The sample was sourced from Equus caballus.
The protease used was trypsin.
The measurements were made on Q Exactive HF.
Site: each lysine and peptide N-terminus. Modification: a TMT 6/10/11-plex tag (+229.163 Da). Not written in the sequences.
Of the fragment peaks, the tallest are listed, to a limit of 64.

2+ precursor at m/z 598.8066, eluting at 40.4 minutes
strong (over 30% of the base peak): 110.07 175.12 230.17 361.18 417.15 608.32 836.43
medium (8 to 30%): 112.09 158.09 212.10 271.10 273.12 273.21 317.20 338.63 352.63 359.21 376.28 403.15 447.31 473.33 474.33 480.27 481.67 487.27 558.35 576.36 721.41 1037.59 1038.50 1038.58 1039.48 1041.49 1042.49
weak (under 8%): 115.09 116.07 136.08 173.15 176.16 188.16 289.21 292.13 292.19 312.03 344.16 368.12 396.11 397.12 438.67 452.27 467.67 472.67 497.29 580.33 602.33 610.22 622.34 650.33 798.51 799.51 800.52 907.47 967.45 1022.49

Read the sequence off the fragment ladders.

The precursor m/z of 598.8066 at charge 2+ translates to a neutral mass of 1195.599 Da.

b series, reading in from the N-terminus, initial value a proton (1.007):
b1 317.20: +316.19 = S with the terminal +229.16
b2 480.27: +163.07 = Y
b3 608.32: +128.05 = Q
b4 721.41: +113.09 = L/I
b5 836.43: +115.02 = D
b6 907.47: +71.04 = A
b7 1022.49: +115.02 = D
From the final b ion to the whole peptide (MH+ minus water): 156.11 = R

The peptide matched here is SYQIDADR; its mass is calculated as 1195.604 Da. Telling L from I takes more than these masses.

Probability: 0.99
Explained peaks: {"imm. R-NH3": 112.09, "imm. Y": 136.08, "y1-NH3": 158.09, "y1": 175.12, "whole tag": 230.17, "y2-NH3": 273.12, "a1": 289.21, "b1": 317.20, "y3-NH3": 344.16, "y3": 361.18, "a2": 452.27, "b2": 480.27, "a3": 580.33, "b3": 608.32, "b4": 721.41, "b5": 836.43, "b6": 907.47, "b7": 1022.49}